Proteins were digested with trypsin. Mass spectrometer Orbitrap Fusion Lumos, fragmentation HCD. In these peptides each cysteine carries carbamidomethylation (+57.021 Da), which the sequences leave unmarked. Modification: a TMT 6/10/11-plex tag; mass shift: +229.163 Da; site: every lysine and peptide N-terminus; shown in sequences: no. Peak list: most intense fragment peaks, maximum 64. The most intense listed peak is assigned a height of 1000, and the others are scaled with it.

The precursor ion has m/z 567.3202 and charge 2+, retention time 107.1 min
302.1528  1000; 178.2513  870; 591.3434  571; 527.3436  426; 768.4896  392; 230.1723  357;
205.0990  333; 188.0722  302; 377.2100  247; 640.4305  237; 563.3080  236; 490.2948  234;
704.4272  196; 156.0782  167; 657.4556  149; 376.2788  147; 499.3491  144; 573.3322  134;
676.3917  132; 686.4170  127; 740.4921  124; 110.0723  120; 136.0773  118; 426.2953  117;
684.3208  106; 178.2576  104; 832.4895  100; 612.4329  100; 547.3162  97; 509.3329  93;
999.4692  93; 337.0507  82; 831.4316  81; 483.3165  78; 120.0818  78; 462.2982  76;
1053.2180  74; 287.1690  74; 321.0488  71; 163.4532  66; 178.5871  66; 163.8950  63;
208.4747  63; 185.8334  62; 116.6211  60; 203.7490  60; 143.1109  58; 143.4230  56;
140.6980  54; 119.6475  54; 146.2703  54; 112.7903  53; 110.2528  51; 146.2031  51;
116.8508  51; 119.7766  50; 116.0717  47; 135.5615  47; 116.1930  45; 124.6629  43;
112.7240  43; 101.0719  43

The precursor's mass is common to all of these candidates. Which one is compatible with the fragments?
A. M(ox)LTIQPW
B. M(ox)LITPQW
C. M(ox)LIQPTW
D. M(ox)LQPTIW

Answer: A, M(ox)LTIQPW. Match counts for b and y ions: 7 for A, 4 for B, 3 for C and 3 for D.

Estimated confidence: secure, 99%
Annotated peaks:
y1: 205.0990
y2: 302.1528
b1: 377.2100
b2: 490.2948
b3: 591.3434
b4: 704.4272
b5: 832.4895
b2-CH4SO: 426.2953
b3-CH4SO: 527.3436
b3-H2O: 573.3322
b4-CH4SO: 640.4305
b4-H2O: 686.4170
b5-CH4SO: 768.4896
a2: 462.2982
Imm-Q: 101.0719
whole tag: 230.1723